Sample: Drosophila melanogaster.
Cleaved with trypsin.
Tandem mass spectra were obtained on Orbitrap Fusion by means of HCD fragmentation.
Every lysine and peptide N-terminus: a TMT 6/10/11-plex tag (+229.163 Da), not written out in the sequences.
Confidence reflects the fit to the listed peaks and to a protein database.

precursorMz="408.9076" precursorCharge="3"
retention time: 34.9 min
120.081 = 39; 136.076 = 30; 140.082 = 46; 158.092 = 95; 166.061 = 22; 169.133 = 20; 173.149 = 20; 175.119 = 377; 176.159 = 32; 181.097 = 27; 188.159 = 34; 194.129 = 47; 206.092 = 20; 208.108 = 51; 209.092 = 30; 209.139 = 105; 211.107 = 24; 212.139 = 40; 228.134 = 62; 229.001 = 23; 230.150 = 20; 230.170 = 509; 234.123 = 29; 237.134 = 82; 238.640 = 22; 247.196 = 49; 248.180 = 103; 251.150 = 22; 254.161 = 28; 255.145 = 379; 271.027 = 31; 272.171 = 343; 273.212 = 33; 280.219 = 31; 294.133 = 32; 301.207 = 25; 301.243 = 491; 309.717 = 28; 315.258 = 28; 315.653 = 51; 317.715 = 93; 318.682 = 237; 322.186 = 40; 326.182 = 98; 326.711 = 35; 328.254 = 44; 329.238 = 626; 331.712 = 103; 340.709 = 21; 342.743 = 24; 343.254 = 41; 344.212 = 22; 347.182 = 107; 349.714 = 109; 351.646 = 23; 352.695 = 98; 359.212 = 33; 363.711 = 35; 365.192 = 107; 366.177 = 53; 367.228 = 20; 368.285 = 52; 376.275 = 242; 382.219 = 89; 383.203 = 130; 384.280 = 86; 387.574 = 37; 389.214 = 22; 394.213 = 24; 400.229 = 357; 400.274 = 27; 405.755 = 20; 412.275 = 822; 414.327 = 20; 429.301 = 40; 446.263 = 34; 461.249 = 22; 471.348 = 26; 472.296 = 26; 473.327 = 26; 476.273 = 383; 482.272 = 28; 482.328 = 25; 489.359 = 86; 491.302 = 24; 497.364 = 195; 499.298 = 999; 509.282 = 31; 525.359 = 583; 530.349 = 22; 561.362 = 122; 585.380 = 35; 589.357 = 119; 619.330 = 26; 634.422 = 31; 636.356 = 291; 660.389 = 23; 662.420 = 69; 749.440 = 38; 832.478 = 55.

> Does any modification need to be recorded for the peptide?
Yes, namely oxidation on M2.

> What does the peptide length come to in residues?
It contains 8 residues.

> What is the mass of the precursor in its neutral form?
The value is 1223.701 Da, the product of (m/z − 1.00728) and 3.

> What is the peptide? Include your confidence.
{"VM(+15.99)IHVQPR": "near certain"}

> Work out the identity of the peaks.
175.119 [y1], 272.171 [y2], 400.229 [y3], 499.298 [y4], 636.356 [y5], 318.682 [y5(2+)], 749.440 [y6], 329.238 [b1], 476.273 [b2], 589.357 [b3], 363.711 [b4(2+)], 158.092 [y1-NH3], 254.161 [y2-H2O], 255.145 [y2-NH3], 382.219 [y3-H2O], 383.203 [y3-NH3], 482.272 [y4-NH3], 619.330 [y5-NH3], 832.478 [y7-CH4SO], 412.275 [b2-CH4SO], 525.359 [b3-CH4SO], 662.420 [b4-CH4SO], 301.243 [a1], 561.362 [a3], 387.574 [parent-CH4SO(3+)], 209.139 [int(HV-CO)], 228.134 [int(VQ)], 237.134 [int(HV)], 251.150 [int(IH)], 365.192 [int(HVQ)], 230.170 [cleaved tag]

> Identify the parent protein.
Sorbitol dehydrogenase (Sord1, Q960H1), residues 345 to 352; the same sequence is also encoded elsewhere (other genes: 1).